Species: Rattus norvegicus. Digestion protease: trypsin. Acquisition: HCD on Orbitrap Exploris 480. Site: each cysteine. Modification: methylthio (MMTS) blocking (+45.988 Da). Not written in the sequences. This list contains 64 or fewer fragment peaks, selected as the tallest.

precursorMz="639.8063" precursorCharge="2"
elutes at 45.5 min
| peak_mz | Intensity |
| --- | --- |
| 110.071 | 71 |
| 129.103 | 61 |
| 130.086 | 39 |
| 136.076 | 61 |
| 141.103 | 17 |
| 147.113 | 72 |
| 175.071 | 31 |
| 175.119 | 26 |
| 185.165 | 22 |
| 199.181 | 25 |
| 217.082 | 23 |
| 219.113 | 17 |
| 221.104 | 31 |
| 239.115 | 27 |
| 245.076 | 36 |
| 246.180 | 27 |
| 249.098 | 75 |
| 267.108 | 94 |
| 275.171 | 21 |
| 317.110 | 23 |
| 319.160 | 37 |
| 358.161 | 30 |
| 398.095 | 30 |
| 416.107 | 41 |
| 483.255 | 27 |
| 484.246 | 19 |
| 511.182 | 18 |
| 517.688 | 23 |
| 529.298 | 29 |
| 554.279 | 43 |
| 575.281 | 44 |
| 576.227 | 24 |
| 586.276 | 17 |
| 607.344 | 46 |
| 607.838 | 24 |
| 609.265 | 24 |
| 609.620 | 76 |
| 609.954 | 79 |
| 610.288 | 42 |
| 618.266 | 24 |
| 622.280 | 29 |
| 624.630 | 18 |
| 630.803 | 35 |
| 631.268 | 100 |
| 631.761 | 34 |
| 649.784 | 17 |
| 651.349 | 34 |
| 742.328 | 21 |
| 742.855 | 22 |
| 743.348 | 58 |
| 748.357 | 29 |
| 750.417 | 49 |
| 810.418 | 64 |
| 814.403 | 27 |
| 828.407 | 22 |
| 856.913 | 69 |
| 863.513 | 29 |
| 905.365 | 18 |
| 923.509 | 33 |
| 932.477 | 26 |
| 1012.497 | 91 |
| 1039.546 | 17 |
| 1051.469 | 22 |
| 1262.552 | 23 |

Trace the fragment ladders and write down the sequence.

Neutral precursor mass: 1277.598 Da, from m/z 639.8063 at charge 2+.

y series, read from the C-terminus, beginning at water plus a proton (19.018):
y1 147.113: +128.095 = K
y2 246.180: +99.067 = V
y ion 651.349: +405.169 = an open gap
y ion 750.417: +99.068 = V
y ion 1012.497: +262.080 = a gap that may be C(+45.99) + L/I, or D + F, or D + M(+15.99), or M + M (this step gives no order)
Mass difference, last y ion to MH+: 266.11 = a gap that may be E + H (this step gives no order)

From a start of one proton (1.007), the b ions read from the N-terminal end:
b2 267.108: +266.101 = a gap that may be E + H (this step gives no order)
b3 416.107: +148.999 = C(+45.99)
b ion 905.365: +489.258 = an open gap
Between the last b ion and the whole peptide (MH+ - H2O): 355.23 = an open gap

From b 416.107, y 750.417 and the neutral mass: 113.09 = L/I
From b 905.365, y 651.349 and the neutral mass: 277.10 = a gap that may be C(+45.99) + K, or N + Y (this step gives no order)
From b 905.365, y 246.180 and the neutral mass: 128.07 = Q

Sequence with mass gaps: [266.101]CLV[277.10]QVK. Any L could be I.

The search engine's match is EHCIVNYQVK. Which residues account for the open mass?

- EH: calculated 266.102, observed 266.101
- NY: calculated 277.106, observed 277.10
Whole peptide: calculated 1277.590 Da, measured 1277.598.

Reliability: 0.99
Fragment assignments: imm H 110.071; y1-H2O 129.103; y1-NH3 130.086; imm Y 136.076; y1 147.113; a2 239.115; y2 246.180; b2-H2O 249.098; b2 267.108; b3-H2O 398.095; b3 416.107; b4-H2O 511.182; y9++ 575.281; precursor-H2O++ 630.803; y5 651.349; y6 750.417; b7 905.365; y8 1012.497